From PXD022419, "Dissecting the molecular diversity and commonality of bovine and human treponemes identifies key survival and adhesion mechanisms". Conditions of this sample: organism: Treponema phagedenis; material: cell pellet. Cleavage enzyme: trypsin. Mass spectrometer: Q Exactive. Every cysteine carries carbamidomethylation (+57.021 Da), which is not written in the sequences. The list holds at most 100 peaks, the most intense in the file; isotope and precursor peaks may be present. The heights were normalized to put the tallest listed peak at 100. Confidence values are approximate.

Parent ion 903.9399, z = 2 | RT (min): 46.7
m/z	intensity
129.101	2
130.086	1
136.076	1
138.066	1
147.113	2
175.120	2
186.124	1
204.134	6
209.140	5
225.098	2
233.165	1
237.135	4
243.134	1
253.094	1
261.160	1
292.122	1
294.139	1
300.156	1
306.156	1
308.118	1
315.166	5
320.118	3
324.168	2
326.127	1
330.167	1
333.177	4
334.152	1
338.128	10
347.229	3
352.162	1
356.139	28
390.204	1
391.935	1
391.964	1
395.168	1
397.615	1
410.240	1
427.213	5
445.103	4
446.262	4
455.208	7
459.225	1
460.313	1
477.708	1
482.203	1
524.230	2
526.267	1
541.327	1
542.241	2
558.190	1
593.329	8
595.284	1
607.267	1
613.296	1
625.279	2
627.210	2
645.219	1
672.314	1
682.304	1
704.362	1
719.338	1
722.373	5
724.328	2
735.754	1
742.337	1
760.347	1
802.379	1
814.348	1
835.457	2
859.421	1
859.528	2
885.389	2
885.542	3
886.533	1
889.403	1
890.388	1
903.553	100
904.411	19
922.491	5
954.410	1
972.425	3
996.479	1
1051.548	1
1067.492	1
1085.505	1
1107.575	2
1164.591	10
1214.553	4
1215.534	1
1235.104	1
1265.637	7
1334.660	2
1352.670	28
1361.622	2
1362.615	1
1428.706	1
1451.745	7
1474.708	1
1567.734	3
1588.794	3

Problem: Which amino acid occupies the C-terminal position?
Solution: It is lysine (K).

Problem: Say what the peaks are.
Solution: 147.113: y1, 204.134: y2, 333.177: y3, 446.262: y4, 593.329: y5, 722.373: y6, 835.457: y7, 922.491: y8, 1107.575: y11, 1164.591: y12, 1265.637: y13, 1352.670: y14, 1451.745: y15, 1588.794: y16, 356.139: b3, 455.208: b4, 542.241: b5, 814.348: b9, 885.389: b10, 972.425: b11, 1085.505: b12, 1214.553: b13, 1361.622: b14, 1474.708: b15, 802.379: b16^2, 129.101: y1-H2O, 130.086: y1-NH3, 186.124: y2-H2O, 315.166: y3-H2O, 704.362: y6-H2O, 1334.660: y14-H2O, 338.128: b3-H2O, 524.230: b5-H2O, 625.279: b6-H2O, 682.304: b7-H2O, 954.410: b11-H2O, 477.708: b11-H2O^2, 1067.492: b12-H2O, 672.314: b14-H2O^2, 427.213: a4, 209.140: internal HV-CO, 225.098: internal SH, 233.165: internal FL-CO, 237.135: internal HV, 243.134: internal LE, 261.160: internal FL, 300.156: internal LEG, 306.156: internal SHV-H2O, 324.168: internal SHV, 330.167: internal SLE, 390.204: internal LEF, 1362.615: b14 13C

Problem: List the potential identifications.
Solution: MSHVSTGGGASLEFLEGK
Match probability: 0.99

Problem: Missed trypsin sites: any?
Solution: Count: 0.

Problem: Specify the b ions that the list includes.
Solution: b3, b4, b5, b9, b10, b11, b12, b13, b14, b15 and b16.